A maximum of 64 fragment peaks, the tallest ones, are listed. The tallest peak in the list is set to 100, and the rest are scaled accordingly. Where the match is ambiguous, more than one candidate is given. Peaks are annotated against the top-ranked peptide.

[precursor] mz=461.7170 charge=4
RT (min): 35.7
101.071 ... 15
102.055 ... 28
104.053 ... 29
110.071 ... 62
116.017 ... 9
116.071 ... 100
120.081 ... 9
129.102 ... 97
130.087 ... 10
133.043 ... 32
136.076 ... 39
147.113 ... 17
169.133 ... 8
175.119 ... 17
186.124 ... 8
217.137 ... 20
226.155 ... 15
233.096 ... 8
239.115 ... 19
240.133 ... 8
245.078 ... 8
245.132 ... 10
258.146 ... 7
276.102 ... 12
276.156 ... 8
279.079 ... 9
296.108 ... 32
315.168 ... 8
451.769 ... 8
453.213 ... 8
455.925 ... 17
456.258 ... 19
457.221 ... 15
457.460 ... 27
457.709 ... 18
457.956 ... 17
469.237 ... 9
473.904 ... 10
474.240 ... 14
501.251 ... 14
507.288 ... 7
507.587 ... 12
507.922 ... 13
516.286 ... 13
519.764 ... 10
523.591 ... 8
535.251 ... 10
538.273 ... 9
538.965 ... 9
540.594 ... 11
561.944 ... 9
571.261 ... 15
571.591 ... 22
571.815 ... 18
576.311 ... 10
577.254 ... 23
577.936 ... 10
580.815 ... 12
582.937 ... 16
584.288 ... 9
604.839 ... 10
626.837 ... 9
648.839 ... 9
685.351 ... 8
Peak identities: y1 +P at 116.071, y2 +C[+57.0215] at 276.102, y4 +PK at 501.251, y8++ at 469.237, y9++ +T at 519.764, y10++ +I at 576.311, y12+++ +HM at 473.904, y13+++ +T at 507.587, y14+++ +Y at 561.944, b13+++ at 523.591, a1 at 133.043, a2 at 296.108, precursor-H2O++++ at 457.221, precursor-NH3++++ at 457.460, imm. M at 104.053, imm. H at 110.071, imm. Y at 136.076, precursor-NH3++++ isotope at 457.709, precursor-NH3++++ 2nd isotope at 457.956, y12+++ isotope at 474.240, y13+++ isotope at 507.922
Candidate sequences: {"C[+57.0215]YTHMITHGNKPKC[+57.0215]P": "99%"}
Modifications: carbamidomethylation on C1 and carbamidomethylation on C14; Calculated mass: 1842.8328 Da; Intensity explained: 45%; Bonds covered: 9 of 14; Observed mass: 1842.839 Da; Order not shown by the fragments: H4-M5, H8-K11, P12-K13

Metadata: Recorded for this sample: material: tempeh; extract: SDS lysate, S-Trap tryptic peptides. Enzyme used for proteolysis: trypsin. For these measurements the instrument was Orbitrap Exploris 480 and fragmentation was done by HCD.